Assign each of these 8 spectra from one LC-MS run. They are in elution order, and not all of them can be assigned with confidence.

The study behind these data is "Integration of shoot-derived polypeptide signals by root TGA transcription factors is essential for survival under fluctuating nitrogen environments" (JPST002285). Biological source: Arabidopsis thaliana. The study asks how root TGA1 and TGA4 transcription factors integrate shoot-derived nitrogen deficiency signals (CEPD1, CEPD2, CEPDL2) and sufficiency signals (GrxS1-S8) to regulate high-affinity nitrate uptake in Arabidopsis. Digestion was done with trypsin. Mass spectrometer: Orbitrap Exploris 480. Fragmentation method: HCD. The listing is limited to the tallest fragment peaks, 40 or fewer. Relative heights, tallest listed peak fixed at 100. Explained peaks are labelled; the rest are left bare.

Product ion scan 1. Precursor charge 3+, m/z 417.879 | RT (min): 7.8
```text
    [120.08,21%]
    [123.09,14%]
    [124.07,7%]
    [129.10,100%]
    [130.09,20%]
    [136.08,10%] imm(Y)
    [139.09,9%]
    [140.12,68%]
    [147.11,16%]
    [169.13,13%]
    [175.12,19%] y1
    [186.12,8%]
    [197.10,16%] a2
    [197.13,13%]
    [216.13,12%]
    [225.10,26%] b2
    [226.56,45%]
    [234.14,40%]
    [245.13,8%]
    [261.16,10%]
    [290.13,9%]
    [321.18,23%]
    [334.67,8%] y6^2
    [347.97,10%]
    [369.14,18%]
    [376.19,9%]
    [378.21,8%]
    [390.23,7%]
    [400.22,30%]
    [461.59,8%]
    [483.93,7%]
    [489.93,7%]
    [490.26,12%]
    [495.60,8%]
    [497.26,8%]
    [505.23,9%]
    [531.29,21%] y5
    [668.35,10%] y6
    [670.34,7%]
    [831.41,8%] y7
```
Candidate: SHPVYHGLADR
Confidence: very high
Theoretical neutral mass: 1250.6156 Da; Explained intensity: 17%

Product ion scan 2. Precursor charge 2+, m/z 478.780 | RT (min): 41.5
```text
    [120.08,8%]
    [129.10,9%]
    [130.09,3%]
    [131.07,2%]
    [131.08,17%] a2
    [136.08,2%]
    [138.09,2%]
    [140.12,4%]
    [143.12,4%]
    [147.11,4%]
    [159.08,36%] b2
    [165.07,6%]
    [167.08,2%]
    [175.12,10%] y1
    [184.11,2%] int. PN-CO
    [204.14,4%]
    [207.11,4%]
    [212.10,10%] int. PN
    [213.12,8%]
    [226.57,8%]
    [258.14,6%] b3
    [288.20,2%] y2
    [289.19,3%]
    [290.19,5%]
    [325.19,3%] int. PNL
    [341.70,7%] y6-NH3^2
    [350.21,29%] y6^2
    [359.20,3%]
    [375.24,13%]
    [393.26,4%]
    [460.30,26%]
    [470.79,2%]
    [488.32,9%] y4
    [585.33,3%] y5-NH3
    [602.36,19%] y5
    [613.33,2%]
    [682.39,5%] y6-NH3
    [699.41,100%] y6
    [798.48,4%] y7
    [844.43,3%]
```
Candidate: SAVPNLSLR
Confidence: very high
Theoretical neutral mass: 955.5451 Da; Explained intensity: 66%

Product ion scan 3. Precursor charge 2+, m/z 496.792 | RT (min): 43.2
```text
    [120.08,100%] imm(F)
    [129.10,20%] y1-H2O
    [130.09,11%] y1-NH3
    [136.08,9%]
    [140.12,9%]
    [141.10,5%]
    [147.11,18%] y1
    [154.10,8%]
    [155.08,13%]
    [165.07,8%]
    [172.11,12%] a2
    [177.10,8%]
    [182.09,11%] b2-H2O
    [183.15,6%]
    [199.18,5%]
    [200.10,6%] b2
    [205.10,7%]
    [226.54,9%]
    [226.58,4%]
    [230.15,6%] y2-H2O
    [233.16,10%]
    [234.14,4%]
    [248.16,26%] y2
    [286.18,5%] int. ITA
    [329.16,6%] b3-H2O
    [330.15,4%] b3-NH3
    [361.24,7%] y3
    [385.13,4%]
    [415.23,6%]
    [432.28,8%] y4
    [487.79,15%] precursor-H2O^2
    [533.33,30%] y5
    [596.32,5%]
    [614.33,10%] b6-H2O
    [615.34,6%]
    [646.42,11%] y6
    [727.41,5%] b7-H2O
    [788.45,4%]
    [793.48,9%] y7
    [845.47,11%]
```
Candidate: QAFITAITK
Confidence: very high
Theoretical neutral mass: 991.5702 Da; Explained intensity: 69%; Taxon: Arabidopsis thaliana

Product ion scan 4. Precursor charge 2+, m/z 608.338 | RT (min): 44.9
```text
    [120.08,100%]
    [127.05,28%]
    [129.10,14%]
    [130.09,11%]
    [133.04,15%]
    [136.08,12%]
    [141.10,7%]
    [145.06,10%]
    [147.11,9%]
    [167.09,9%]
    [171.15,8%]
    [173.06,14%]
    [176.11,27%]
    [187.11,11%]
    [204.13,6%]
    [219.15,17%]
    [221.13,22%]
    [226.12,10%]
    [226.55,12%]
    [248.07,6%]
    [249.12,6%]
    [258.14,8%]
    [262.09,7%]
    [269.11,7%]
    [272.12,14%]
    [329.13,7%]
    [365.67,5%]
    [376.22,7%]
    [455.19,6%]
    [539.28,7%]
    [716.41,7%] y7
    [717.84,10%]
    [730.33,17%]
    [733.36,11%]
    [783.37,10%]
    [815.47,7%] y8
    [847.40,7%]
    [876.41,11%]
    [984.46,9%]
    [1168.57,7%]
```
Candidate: AESIVASVVANR
Confidence: low

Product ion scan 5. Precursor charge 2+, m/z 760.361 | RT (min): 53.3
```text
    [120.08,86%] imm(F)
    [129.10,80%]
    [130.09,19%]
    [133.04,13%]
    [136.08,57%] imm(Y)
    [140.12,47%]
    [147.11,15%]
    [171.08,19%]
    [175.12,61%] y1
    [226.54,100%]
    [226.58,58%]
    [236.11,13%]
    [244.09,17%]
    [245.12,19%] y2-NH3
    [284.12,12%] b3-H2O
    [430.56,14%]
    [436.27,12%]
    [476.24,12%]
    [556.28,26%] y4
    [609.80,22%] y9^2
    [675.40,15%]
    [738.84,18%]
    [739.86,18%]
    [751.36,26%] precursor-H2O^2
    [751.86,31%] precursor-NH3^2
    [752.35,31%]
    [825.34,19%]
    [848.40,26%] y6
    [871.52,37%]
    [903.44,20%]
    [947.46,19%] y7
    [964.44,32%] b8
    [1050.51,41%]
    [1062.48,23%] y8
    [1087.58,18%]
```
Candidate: ATERDVYEFFSR
Confidence: very high
Theoretical neutral mass: 1518.7103 Da; Explained intensity: 41%

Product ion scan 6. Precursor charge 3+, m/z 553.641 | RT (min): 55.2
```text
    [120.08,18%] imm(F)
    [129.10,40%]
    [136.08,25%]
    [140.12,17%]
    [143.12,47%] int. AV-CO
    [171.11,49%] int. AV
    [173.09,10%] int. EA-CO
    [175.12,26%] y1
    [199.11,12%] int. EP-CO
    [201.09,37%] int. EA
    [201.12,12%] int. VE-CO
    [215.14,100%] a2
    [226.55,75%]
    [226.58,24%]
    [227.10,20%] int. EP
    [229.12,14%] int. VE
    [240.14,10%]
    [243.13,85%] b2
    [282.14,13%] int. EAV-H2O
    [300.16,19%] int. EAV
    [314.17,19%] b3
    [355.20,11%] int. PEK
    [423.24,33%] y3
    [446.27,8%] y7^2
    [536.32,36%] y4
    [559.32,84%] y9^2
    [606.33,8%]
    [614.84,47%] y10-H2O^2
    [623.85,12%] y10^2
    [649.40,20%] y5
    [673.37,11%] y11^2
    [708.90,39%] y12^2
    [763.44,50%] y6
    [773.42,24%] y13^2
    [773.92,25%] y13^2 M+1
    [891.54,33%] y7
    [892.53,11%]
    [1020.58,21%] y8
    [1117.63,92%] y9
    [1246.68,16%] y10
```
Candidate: IEAVEPEKNLITFR
Confidence: very high
Theoretical neutral mass: 1657.9039 Da; Explained intensity: 83%

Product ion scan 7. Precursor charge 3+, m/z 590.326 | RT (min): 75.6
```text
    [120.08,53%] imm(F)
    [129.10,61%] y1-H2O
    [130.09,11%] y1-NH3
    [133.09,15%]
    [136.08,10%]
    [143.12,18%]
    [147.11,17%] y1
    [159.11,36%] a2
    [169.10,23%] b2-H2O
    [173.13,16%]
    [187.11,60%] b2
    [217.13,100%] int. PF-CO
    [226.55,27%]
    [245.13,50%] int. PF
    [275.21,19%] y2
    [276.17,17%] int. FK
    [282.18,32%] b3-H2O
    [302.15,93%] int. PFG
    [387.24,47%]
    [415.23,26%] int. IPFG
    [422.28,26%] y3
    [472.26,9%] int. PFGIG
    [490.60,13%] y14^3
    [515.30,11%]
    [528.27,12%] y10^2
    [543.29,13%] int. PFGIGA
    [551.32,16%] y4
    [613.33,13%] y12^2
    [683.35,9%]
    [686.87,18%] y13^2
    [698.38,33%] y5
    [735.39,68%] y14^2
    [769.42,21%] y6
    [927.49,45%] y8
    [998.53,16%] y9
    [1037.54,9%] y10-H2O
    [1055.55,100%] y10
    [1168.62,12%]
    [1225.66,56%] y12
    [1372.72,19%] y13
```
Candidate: VSIPFGIGAGTAFEFKK
Confidence: very high
Theoretical neutral mass: 1767.9560 Da; Explained intensity: 87%

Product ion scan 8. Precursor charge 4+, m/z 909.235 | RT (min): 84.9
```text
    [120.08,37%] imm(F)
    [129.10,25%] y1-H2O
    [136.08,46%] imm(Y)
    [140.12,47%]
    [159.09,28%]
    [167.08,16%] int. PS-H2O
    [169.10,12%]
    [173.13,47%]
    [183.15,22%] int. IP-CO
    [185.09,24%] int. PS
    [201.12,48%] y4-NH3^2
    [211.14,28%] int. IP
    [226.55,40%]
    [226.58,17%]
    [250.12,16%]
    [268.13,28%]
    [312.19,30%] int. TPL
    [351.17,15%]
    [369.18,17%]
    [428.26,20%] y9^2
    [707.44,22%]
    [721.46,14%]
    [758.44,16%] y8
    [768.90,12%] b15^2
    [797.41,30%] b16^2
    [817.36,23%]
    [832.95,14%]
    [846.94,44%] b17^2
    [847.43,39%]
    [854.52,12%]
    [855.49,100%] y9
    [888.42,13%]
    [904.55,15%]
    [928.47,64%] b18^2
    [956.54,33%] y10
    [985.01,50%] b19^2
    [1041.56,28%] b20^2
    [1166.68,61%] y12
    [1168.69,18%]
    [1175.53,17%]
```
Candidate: IVGFHGSSSDLIHSVGVYIIPSTTPLTPPVSGGLTK
Confidence: high
Theoretical neutral mass: 3632.9454 Da; Explained intensity: 62%